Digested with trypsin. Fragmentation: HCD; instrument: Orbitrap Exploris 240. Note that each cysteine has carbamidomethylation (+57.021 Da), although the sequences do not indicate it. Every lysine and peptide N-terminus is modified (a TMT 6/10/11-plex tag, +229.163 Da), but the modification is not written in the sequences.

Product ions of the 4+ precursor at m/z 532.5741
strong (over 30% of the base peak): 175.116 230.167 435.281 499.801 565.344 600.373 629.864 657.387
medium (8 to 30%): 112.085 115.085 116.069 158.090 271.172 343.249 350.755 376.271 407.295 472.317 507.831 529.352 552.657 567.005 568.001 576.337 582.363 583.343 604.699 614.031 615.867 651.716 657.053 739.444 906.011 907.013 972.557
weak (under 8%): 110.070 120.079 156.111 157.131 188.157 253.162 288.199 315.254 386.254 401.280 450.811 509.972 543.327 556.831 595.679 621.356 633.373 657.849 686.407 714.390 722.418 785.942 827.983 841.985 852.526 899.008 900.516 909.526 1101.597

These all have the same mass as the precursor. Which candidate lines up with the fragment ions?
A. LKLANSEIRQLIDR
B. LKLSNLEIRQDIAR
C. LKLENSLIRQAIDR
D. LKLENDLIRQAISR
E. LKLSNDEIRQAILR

E, sequence LKLSNDEIRQAILR. Count the b and y ions that match: 7 for A, 9 for B, 7 for C, 7 for D and 22 for E.

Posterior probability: 99%
Peaks accounted for: imm(R-NH3) at 112.09 | y1-NH3 at 158.09 | y1 at 175.12 | tag ion at 230.17 | y2-NH3 at 271.17 | y2 at 288.20 | a1 at 315.25 | b1 at 343.25 | b2^2 at 350.76 | y3 at 401.28 | b3^2 at 407.30 | y7^2 at 435.28 | b4^2 at 450.81 | y4 at 472.32 | y8^2 at 499.80 | b5^2 at 507.83 | b9^3 at 509.97 | b10^3 at 552.66 | b6-NH3^2 at 556.83 | b6^2 at 565.34 | b11^3 at 576.34 | y5-NH3 at 583.34 | y13^3 at 595.68 | y5 at 600.37 | b12^3 at 614.03 | b7-NH3^2 at 621.36 | b7^2 at 629.86 | y11^2 at 657.85 | b8^2 at 686.41 | y12^2 at 714.39 | y6-NH3 at 739.44 | y7-NH3 at 852.53